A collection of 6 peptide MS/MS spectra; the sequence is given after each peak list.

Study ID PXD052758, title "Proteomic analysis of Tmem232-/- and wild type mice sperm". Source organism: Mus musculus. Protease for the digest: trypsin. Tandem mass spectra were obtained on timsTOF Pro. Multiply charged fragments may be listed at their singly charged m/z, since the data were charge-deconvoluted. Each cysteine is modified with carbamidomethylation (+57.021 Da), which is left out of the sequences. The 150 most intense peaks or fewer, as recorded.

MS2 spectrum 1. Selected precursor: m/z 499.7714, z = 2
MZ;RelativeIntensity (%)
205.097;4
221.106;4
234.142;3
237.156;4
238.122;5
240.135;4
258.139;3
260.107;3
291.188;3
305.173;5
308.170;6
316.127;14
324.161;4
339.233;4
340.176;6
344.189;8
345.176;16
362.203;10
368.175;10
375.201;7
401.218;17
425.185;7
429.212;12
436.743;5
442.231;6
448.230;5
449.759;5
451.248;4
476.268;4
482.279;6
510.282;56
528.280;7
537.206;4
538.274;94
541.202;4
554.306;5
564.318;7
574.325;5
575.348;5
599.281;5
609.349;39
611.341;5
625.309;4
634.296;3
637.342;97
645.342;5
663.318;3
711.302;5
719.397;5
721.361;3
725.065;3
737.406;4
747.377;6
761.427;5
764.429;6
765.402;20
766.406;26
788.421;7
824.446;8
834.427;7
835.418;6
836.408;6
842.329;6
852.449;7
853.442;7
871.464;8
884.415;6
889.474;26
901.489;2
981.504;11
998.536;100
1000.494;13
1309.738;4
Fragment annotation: [(221.106, "b2"), (234.142, "y2"), (340.176, "a3"), (344.189, "y3-H2O"), (345.176, "y3-NH3"), (362.203, "y3"), (368.175, "b3"), (401.218, "internal T(-18.01)FGL"), (425.185, "b4"), (510.282, "a5"), (538.274, "b5"), (609.349, "a6"), (637.342, "b6"), (737.406, "a7"), (747.377, "b7-H2O"), (761.427, "y7-NH3"), (765.402, "b7"), (834.427, "b8-H2O"), (835.418, "b8-NH3"), (852.449, "b8"), (998.536, "prec")]
Peptide call: HT(-18.01)FGLVQSK
ID confidence: 85%

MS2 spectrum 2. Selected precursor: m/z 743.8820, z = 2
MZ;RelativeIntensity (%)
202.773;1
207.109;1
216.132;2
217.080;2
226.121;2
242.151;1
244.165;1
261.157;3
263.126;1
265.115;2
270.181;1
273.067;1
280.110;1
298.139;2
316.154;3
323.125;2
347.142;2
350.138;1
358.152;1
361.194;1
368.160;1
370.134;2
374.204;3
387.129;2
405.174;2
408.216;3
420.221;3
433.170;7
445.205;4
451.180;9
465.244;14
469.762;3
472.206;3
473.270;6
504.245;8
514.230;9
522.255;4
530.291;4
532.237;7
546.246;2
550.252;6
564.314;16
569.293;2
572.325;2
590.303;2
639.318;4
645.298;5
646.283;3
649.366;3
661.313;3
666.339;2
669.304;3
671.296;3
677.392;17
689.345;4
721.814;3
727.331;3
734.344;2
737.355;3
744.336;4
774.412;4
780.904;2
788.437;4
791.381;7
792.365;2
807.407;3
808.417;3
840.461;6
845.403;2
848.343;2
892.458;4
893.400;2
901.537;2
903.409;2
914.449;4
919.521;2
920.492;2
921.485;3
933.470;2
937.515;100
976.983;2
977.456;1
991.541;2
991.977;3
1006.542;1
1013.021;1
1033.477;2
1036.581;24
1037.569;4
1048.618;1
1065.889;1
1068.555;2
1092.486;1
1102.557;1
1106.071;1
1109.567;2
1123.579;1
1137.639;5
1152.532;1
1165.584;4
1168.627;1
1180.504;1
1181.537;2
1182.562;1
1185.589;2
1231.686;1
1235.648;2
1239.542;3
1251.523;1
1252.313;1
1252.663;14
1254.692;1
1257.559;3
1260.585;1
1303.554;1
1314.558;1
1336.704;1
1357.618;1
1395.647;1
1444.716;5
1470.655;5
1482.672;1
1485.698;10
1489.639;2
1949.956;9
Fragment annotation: [(207.109, "a2"), (217.080, "internal N(+0.98)T"), (261.157, "y2"), (270.181, "internal IVG"), (350.138, "b3"), (374.204, "internal PYI"), (408.216, "y3"), (433.170, "b4-H2O"), (451.180, "b4"), (465.244, "y4"), (522.255, "a5"), (532.237, "b5-H2O"), (550.252, "b5"), (564.314, "y5"), (677.392, "y6"), (792.365, "b7-H2O"), (840.461, "y7"), (920.492, "y8-NH3"), (937.515, "y8"), (1036.581, "y9"), (1137.639, "y10"), (1235.648, "y11-NH3"), (1252.663, "y11")]
Peptide call: SFN(+0.98)TVPYIVGFNK
ID confidence: 99%

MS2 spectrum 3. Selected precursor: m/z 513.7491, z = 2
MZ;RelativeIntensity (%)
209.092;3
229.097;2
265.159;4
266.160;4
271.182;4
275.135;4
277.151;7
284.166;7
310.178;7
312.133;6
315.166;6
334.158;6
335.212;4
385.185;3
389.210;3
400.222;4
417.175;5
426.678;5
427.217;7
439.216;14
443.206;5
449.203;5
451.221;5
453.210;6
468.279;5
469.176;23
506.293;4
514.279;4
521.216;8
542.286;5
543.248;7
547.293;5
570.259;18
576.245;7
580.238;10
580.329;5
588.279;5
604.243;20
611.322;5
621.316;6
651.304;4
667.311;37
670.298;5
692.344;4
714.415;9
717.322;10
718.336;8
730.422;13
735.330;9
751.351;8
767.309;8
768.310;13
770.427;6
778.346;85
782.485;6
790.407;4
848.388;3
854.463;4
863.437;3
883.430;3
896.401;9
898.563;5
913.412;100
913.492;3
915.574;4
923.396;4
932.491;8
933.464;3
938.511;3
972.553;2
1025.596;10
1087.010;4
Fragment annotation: [(277.151, "b2"), (310.178, "y2"), (334.158, "y5++"), (439.216, "y3"), (570.259, "y4"), (588.279, "b5"), (667.311, "y5"), (717.322, "b6"), (896.401, "y7-NH3"), (913.412, "y7")]
Peptide call: IYT(-18.01)PMEYK
ID confidence: 90%

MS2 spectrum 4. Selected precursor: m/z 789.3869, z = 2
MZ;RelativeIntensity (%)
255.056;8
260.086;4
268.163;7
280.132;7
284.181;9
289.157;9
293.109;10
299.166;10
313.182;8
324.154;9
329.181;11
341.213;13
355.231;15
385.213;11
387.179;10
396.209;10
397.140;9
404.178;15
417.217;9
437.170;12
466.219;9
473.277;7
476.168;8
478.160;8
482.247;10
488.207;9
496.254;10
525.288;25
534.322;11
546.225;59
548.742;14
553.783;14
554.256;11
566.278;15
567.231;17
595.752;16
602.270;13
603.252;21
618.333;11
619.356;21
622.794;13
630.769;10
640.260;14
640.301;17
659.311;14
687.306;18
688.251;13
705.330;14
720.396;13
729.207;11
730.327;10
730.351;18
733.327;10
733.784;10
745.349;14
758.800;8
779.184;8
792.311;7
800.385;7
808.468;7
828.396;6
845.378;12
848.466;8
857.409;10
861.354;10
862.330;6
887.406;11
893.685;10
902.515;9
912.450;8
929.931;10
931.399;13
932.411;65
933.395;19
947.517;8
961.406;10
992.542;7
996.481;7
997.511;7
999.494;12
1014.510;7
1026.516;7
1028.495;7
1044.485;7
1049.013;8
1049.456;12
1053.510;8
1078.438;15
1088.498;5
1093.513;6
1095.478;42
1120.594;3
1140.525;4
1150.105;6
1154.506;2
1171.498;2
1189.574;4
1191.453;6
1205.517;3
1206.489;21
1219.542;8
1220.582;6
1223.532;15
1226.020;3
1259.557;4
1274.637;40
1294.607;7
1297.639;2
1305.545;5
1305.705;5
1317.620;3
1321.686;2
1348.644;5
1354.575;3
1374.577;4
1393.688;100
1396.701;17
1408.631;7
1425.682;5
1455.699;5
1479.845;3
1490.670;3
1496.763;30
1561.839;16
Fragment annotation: [(355.231, "b4"), (546.225, "y4"), (659.311, "y5"), (730.351, "y6"), (845.378, "y7"), (932.411, "y8"), (1014.510, "b10-H2O"), (1078.438, "y9-NH3"), (1095.478, "y9"), (1205.517, "y10-H2O"), (1206.489, "y10-NH3"), (1223.532, "y10")]
Peptide call: VALAQYSDALHNEF
ID confidence: 99%

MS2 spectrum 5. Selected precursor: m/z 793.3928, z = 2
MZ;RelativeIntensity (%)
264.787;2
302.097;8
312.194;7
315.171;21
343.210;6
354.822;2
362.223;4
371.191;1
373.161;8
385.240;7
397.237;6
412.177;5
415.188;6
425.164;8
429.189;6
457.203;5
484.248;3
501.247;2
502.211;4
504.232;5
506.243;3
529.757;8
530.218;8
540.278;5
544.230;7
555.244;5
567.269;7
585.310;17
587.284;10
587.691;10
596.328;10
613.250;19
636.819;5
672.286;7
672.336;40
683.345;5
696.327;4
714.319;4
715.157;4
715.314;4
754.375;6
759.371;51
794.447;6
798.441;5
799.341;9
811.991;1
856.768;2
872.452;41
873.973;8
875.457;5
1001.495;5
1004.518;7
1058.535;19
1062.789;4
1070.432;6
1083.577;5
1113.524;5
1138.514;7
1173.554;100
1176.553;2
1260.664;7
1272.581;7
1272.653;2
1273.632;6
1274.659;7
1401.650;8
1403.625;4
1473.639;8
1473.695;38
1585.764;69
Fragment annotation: [(302.097, "internal DGE"), (343.210, "y3-H2O"), (371.191, "y7-H2O++"), (501.247, "y9++"), (529.757, "y10++"), (567.269, "b6-H2O"), (585.310, "y5"), (587.284, "y11++"), (636.819, "y12++"), (672.336, "y6"), (696.327, "b7-H2O"), (714.319, "b7"), (759.371, "y7"), (872.452, "y8"), (1001.495, "b10"), (1058.535, "y10"), (1173.554, "y11"), (1401.650, "y13")]
Peptide call: IAEVDGEISSSHVSR
ID confidence: 99%

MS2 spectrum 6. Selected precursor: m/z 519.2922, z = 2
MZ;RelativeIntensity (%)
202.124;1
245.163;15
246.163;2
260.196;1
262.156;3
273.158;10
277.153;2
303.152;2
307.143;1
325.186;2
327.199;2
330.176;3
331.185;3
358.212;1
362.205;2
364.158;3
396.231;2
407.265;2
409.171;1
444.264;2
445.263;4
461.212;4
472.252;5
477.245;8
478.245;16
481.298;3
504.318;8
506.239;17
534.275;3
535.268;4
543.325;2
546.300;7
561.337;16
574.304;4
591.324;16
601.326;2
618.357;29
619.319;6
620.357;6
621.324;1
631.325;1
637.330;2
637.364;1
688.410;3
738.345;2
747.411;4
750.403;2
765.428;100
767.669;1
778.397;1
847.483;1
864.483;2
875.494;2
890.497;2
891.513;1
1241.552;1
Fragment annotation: [(245.163, "a2"), (260.196, "y2"), (273.158, "b2"), (358.212, "internal PFL"), (407.265, "y3"), (477.245, "b4"), (504.318, "y4"), (534.275, "b5"), (561.337, "y5"), (601.326, "y6-NH3"), (618.357, "y6"), (631.325, "b6"), (765.428, "y7"), (778.397, "b7"), (847.483, "y8-NH3"), (864.483, "y8")]
Peptide call: (+26.02)-FVFGGPFLK
ID confidence: 85%